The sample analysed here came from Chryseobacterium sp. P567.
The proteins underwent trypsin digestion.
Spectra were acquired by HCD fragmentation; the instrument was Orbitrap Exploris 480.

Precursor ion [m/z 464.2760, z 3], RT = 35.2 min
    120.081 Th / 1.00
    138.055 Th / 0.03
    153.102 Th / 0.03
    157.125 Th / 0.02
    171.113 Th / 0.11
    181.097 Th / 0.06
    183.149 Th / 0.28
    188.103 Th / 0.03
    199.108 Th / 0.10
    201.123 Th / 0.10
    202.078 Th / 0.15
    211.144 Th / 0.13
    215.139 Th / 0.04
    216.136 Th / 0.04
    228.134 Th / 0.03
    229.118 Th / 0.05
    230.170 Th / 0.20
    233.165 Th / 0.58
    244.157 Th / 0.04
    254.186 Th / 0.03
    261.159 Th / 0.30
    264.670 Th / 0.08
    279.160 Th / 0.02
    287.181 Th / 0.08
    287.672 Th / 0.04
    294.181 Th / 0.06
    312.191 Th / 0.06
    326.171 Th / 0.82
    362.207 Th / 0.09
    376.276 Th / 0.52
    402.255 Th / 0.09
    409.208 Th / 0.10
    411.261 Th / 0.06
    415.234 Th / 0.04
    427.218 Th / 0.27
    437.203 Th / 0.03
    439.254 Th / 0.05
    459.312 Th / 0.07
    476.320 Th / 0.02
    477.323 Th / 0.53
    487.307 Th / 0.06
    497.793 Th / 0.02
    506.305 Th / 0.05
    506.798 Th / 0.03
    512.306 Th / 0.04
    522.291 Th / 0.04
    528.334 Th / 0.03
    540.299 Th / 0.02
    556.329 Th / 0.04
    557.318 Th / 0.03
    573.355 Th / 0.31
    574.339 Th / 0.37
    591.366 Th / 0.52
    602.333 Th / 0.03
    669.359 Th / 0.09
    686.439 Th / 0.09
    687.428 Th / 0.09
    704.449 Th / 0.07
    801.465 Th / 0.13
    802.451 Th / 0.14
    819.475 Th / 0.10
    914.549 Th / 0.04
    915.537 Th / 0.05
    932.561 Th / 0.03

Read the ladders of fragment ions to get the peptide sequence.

The precursor at m/z 464.2760 with charge 3+ has a neutral mass of 1389.806 Da.

From the C-terminus, the y series, with water plus one proton (19.018) as its origin:
y1 376.276: +357.258 = K(+229.16)
y2 477.323: +101.047 = T
y3 591.366: +114.043 = N
y4 704.449: +113.083 = L/I
y5 819.475: +115.026 = D
y6 932.561: +113.086 = L/I
MH+ minus the last y ion: 458.25 = unidentified residues

b-ion ladder, read starting at the N-terminus, from a single proton (1.007):
b2 261.159: +260.152 = possibly F + L/I (order not shown)
b3 362.207: +101.048 = T

Between the cleavages of b 362.207 and y 932.561, by the precursor mass: 97.05 = P

Reading, N- to C-terminus: [260.152]TPLDLNTK[TMT6plex] (unresolved stretches are given as masses). Leu and Ile weigh the same, so both are written L.

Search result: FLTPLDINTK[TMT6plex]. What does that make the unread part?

FL weighs 260.152, for the gap of 260.152.
Calculated mass 1389.807 Da; observed 1389.806 Da.

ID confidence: 0.99
Annotation: y1 (376.276), y2 (477.323), y3 (591.366), y4 (704.449), y5 (819.475), y6 (932.561), b2 (261.159), b3 (362.207), y2-H2O (459.312), y3-H2O (573.355), y3-NH3 (574.339), y3-H2O++ (287.181), y3-NH3++ (287.672), y4-H2O (686.439), y4-NH3 (687.428), y5-H2O (801.465), y5-NH3 (802.451), y6-H2O (914.549), y6-NH3 (915.537), y7-H2O++ (506.305), y7-NH3++ (506.798), y8-NH3++ (557.318), b6-H2O (669.359), a2 (233.165), internal-TP-CO (171.113), internal-TP-H2O (181.097), internal-PL-CO (183.149), internal-TP (199.108), internal-LD-CO (201.123), internal-PL (211.144), internal-LT (215.139), internal-IN (228.134), internal-LD (229.118), internal-LTP-H2O (294.181), internal-LTP (312.191), internal-PLD (326.171), internal-TPLD (427.218), internal-PLDI (439.254), immonium F (120.081), intact tag (230.170)